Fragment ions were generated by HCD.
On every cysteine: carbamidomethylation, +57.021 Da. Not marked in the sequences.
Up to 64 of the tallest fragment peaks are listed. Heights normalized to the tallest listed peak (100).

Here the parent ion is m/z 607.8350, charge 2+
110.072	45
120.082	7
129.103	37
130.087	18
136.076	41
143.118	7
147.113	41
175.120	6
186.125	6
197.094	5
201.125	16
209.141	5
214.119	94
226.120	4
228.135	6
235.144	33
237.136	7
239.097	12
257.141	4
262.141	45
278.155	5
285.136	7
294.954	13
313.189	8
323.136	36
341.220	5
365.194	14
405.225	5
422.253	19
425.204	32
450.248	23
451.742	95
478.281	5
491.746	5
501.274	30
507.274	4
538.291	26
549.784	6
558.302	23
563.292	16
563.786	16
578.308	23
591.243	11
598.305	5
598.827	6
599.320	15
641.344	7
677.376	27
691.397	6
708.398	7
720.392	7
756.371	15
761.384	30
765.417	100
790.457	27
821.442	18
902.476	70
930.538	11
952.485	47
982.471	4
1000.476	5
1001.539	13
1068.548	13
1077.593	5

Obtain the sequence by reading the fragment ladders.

Neutral precursor mass: 1213.655 Da, from m/z 607.8350 at charge 2+.

Stepping through the y ions from the C-terminus, beginning from water plus a proton (19.018):
y1 147.113: +128.095 = K
y2 262.141: +115.028 = D
y3 425.204: +163.063 = Y
y4 538.291: +113.087 = L/I
y6 708.398: +170.107 = a gap (could be A + V, or G + L/I, in either order)
y7 765.417: +57.019 = G
y8 902.476: +137.059 = H
y9 1001.539: +99.063 = V
What remains between the final y ion and the whole peptide (MH+)? 213.12 = a gap (could be G + R, or N + V, in either order)

Start at 1.007 (a proton) and follow the b series from the N-terminus:
b2 214.119: +213.112 = a gap (could be G + R, or N + V, in either order)
b3 313.189: +99.070 = V
b4 450.248: +137.059 = H
b5 507.274: +57.026 = G
b6 578.308: +71.034 = A
b7 677.376: +99.068 = V
b8 790.457: +113.081 = L/I
b10 1068.548: +278.091 = a gap (could be D + Y, or F + M, or M + M(+15.99), in either order)
Last b ion to MH+ minus water: 128.10 = K

That gives {213.112}VHGAVLYDK; these steps do not settle the rest. Each L may be isoleucine.

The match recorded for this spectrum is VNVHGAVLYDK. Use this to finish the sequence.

213.112: VN, 213.111 by calculation
Total: 1213.646 Da calculated, 1213.655 Da from the precursor.

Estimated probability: 99%
Fragment assignments:
y1 +K	147.113
y2 +D	262.141
y3 +Y	425.204
y4 +L	538.291
y6 +AV	708.398
y7 +G	765.417
y8 +H	902.476
y8 2+	451.742
y9 +V	1001.539
y9 2+	501.274
y10 2+ +N	558.302
b2 +VN	214.119
b3 +V	313.189
b4 +H	450.248
b5 +G	507.274
b6 +A	578.308
b7 +V	677.376
b8 +L	790.457
b10 +YD	1068.548
y1-H2O	129.103
y1-NH3	130.087
y10-NH3 2+	549.784
b2-NH3	197.094
a2	186.125
a4	422.253
precursor-H2O 2+	598.827
precursor-NH3 2+	599.320
internal VH-CO	209.141
internal GAV	228.135
internal VH	237.136
internal GAVL	341.220
internal VHGA	365.194
imm(H)	110.072
imm(Y)	136.076